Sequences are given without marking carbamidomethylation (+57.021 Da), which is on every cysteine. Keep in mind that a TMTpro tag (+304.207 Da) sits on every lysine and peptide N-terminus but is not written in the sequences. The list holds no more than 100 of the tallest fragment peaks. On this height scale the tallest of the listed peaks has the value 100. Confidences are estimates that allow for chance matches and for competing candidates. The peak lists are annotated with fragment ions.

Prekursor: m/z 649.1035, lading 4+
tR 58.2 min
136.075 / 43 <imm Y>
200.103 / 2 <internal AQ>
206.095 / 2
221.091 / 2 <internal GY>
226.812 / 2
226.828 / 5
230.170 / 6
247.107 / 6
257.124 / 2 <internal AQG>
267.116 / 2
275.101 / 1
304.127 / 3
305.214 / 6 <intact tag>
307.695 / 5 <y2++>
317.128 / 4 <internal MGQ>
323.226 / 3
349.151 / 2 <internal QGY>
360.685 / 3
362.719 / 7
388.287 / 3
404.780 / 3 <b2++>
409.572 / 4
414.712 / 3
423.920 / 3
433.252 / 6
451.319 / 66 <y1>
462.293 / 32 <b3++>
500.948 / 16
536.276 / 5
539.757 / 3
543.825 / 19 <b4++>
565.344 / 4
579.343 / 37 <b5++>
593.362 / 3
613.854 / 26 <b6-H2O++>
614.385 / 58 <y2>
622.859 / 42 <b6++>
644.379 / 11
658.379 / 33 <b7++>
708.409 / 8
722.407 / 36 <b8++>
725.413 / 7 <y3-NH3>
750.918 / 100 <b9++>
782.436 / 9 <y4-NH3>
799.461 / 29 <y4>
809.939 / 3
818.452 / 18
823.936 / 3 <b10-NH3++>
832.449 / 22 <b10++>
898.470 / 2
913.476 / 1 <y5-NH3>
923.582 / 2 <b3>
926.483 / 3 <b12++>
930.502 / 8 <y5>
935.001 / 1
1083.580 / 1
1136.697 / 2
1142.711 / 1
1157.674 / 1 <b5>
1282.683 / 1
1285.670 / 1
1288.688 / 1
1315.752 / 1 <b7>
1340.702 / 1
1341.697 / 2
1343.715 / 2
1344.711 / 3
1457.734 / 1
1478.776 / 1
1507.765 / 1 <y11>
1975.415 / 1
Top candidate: AKDYASAQGYMGQYK
Assignment confidence: confident
Could also be: nothing close
Mass error: +0.8 ppm; Share of listed intensity explained: 80%; Bond coverage: 13 of 14; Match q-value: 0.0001; Precursor neutral mass: 2592.385 Da

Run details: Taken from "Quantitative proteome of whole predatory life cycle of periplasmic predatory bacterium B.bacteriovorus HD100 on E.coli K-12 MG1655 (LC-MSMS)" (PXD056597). The biological material was derived from Bdellovibrio bacteriovorus HD100. The sample: strain: HD100 and K-12 MG1655; material: cell pellet; genotype: wild type; medium: Ca/HEPES buffer. Proteolysis: trypsin. Source instrument: Orbitrap Fusion Lumos.